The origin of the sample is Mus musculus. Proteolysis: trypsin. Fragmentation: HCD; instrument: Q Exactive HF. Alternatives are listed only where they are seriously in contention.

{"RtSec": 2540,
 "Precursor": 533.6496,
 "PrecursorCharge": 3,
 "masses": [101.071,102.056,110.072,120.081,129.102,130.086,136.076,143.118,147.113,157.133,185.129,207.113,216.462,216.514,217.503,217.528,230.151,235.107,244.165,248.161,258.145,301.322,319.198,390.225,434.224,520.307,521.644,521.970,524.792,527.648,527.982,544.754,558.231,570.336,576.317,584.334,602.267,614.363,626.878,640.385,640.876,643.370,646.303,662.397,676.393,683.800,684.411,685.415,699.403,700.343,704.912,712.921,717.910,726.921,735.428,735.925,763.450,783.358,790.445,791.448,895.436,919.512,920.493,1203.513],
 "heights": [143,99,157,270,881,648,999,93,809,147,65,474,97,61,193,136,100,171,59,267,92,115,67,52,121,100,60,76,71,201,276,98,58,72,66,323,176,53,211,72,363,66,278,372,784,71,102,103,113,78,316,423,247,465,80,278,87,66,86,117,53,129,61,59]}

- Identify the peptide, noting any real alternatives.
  {"ALRTLEQARQLATK": 0.99}

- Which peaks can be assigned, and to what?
  129.102 is y1-H2O, 147.113 is y1, 676.393 is b12++, 130.086 is y1-NH3, 726.921 is b13++, 640.876 is b11++, 584.334 is b10++, 527.982 is parent-H2O+++ isotope, 248.161 is y2, 717.910 is b13-H2O++, 527.648 is parent-H2O+++, 157.133 is a2, 101.071 is immonium Q, 684.411 is b6, 520.307 is b9++, 230.151 is y2-H2O, 102.056 is immonium E, 570.336 is y10-H2O++, 319.198 is y3, 185.129 is b2

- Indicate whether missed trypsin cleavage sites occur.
  No cut occurred after R3 and R9, so the count is 2.

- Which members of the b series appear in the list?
  b2, b6, b9, b10, b11, b12 and b13.

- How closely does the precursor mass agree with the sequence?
  Theoretical m/z = 533.6494, thus error = +0.4 ppm.